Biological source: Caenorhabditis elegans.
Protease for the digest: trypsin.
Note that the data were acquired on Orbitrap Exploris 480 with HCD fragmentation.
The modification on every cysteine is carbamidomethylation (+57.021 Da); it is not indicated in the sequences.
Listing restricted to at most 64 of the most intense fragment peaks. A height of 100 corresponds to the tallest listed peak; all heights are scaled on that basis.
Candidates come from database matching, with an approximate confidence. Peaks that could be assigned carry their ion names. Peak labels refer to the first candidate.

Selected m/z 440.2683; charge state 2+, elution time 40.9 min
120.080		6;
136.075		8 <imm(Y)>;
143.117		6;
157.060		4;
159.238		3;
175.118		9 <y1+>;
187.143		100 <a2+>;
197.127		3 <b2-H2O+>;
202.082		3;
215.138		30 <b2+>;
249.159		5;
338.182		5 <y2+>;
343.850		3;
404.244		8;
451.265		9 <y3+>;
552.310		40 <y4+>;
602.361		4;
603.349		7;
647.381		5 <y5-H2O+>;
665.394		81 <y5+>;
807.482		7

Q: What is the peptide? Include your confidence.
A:
1. TLLTLYR [confident]

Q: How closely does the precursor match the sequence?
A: Using the theoretical m/z of 440.2686, one obtains an error of -0.6 ppm.

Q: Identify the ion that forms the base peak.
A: m/z 187.143 corresponds to a2+, i.e. the first 2 residues (TL), charge 1+, minus CO.